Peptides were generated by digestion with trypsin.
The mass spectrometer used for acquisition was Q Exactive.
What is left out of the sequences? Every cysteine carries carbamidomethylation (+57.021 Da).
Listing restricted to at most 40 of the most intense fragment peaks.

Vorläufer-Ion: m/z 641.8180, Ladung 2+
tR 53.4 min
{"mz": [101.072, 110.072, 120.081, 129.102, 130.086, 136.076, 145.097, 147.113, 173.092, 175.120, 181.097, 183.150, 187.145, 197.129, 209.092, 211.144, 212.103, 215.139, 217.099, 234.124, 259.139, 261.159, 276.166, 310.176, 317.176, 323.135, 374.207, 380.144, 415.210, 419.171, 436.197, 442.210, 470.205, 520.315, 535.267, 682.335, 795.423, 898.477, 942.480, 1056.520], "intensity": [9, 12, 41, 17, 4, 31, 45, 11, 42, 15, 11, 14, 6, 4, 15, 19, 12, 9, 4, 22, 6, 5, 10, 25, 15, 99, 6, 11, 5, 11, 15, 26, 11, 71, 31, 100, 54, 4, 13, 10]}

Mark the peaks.
175.120 [y1], 276.166 [y2], 436.197 [y3], 535.267 [y4], 682.335 [y5], 795.423 [y6], 942.480 [y7], 1056.520 [y8], 259.139 [y2-17], 419.171 [y3-17], 209.092 [b2-18], 323.135 [b3-18], 470.205 [b4-18], 212.103 [int. PN], 261.159 [int. FL], 120.081 [immonium F]

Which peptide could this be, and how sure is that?
EPNFLFVCTR
Confidence: almost certain

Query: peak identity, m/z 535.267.
m/z 535.267: y4, the last 4 residues (VCTR), charge 1+.

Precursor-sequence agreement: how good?
Compared with the calculated m/z (641.8161), the error amounts to +3.0 ppm.